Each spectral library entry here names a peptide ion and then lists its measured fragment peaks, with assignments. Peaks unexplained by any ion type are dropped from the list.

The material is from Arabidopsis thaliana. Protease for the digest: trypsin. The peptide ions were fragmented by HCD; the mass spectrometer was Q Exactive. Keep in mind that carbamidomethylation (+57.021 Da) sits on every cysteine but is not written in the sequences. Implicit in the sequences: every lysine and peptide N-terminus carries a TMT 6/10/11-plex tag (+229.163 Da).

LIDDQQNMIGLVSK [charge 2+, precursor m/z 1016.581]
230.17 [1.00] <cleaved tag>
315.26 [0.30] <a1>
343.25 [0.62] <b1>
376.27 [0.37] <y1>
428.34 [0.04] <a2>
456.34 [0.35] <b2>
463.31 [0.76] <y2>
562.38 [0.35] <y3>
571.36 [0.57] <b3>
675.46 [0.18] <y4>
686.39 [0.89] <b4>
732.48 [0.77] <y5>
814.45 [0.25] <b5>
845.56 [0.31] <y6>
914.52 [0.08] <a6>
942.52 [0.23] <b6>
976.62 [0.17] <y7>
1007.57 [0.23] <precursor-H2O²⁺>
1008.07 [0.47] <precursor-NH3²⁺>
1038.55 [0.05] <b7-H2O>
1056.56 [0.40] <b7>
1073.63 [0.04] <y8-NH3>
1090.66 [0.21] <y8>
1159.60 [0.11] <a8>
1187.59 [0.44] <b8>
1218.70 [0.11] <y9>
1272.68 [0.04] <a9>
1273.69 [0.05] <a9 13C>
1300.68 [0.30] <b9>
1329.74 [0.10] <y10-NH3>
1346.76 [0.23] <y10>
1357.70 [0.16] <b10>
1444.75 [0.04] <y11-NH3>
1461.78 [0.18] <y11>
1470.79 [0.15] <b11>
1569.84 [0.13] <b12>
1576.81 [0.09] <y12>
1689.88 [0.06] <y13>
Match probability: 99%

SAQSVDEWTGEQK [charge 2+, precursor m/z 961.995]
230.17 [1.00] <cleaved tag>
245.08 [0.04] <int DE>
287.13 [0.03] <int AQS>
289.21 [0.09] <a1>
317.20 [0.34] <b1>
360.24 [0.18] <a2>
376.27 [0.38] <y1>
388.24 [0.37] <b2>
486.33 [0.04] <y2-H2O>
487.31 [0.07] <y2-NH3>
488.30 [0.14] <a3>
504.33 [0.46] <y2>
516.30 [0.53] <b3>
575.33 [0.10] <a4>
585.32 [0.05] <b4-H2O>
603.33 [0.42] <b4>
633.38 [0.11] <y3>
674.40 [0.15] <a5>
684.39 [0.05] <b5-H2O>
690.40 [0.50] <y4>
702.40 [0.26] <b5>
773.44 [0.03] <y5-H2O>
774.43 [0.03] <y5-NH3>
791.45 [0.50] <y5>
817.42 [0.96] <b6>
918.47 [0.10] <a7>
946.47 [0.60] <b7>
952.99 [0.48] <precursor-H2O²⁺>
977.52 [0.34] <y6>
1089.55 [0.09] <y7-NH3>
1104.55 [0.12] <a8>
1106.57 [0.50] <y7>
1114.53 [0.03] <b8-H2O>
1132.55 [0.21] <b8>
1204.58 [0.03] <y8-NH3>
1215.58 [0.04] <b9-H2O>
1221.59 [0.36] <y8>
1233.60 [0.15] <b9>
1290.60 [0.06] <b10>
1320.66 [0.15] <y9>
1390.66 [0.02] <y10-NH3>
1391.66 [0.05] <a11>
1407.70 [0.21] <y10>
1419.66 [0.17] <b11>
1547.71 [0.08] <b12>
1606.78 [0.07] <y12>
Match probability: 99%

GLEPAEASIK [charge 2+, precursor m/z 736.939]
141.10 [0.06] <int PA-CO>
169.10 [0.05] <int PA>
230.17 [0.58] <cleaved tag>
259.19 [0.04] <a1>
287.19 [0.20] <b1>
298.14 [0.03] <int EPA>
369.18 [0.04] <int PAEA>
372.28 [0.20] <a2>
376.27 [0.45] <y1>
400.27 [0.32] <b2>
489.36 [0.12] <y2>
501.32 [0.26] <a3>
529.32 [0.96] <b3>
576.39 [0.22] <y3>
626.37 [0.05] <b4>
647.43 [0.29] <y4>
669.41 [0.05] <a5>
697.41 [0.13] <b5>
727.93 [0.21] <precursor-H2O²⁺>
758.46 [0.02] <y5-H2O>
776.47 [0.10] <y5>
798.45 [0.07] <a6>
826.45 [0.29] <b6>
897.49 [0.17] <b7>
926.55 [0.04] <y7-H2O>
944.56 [1.00] <y7>
966.51 [0.04] <b8-H2O>
984.52 [0.22] <b8>
1055.59 [0.05] <y8-H2O>
1069.60 [0.05] <a9>
1073.61 [0.17] <y8>
1079.59 [0.06] <b9-H2O>
1097.60 [0.11] <b9>
1186.68 [0.05] <y9>
Match probability: 99%